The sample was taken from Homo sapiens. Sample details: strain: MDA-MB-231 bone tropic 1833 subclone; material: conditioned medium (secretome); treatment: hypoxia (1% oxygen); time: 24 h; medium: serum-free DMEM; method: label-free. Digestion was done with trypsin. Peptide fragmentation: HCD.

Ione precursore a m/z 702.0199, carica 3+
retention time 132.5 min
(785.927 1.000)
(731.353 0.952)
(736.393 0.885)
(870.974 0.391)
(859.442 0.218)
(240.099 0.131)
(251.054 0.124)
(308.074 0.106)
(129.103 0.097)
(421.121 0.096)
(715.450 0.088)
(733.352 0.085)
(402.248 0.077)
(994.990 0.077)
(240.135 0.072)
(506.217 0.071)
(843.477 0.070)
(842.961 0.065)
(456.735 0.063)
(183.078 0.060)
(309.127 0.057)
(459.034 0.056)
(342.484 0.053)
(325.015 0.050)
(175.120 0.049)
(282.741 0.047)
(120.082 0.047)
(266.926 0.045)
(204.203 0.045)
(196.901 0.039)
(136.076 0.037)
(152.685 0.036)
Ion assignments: 175.120 [y1], 731.353 [y6], 859.442 [y7], 736.393 [y13²⁺], 785.927 [y14²⁺], 870.974 [y16²⁺]
Candidate sequences:
- MAC(cam)GLVASNLNLKPGEC(cam)LR with an M+1 precursor, probability 0.85
PTMs: carbamidomethylation on C3 and carbamidomethylation on C17
Molecular formula: C87H151N27O27S3
Explained intensity: 66%
Organism: Homo sapiens
Residues the ladder does not order: M1-C3, G4-L5, A7-L12, P14-L18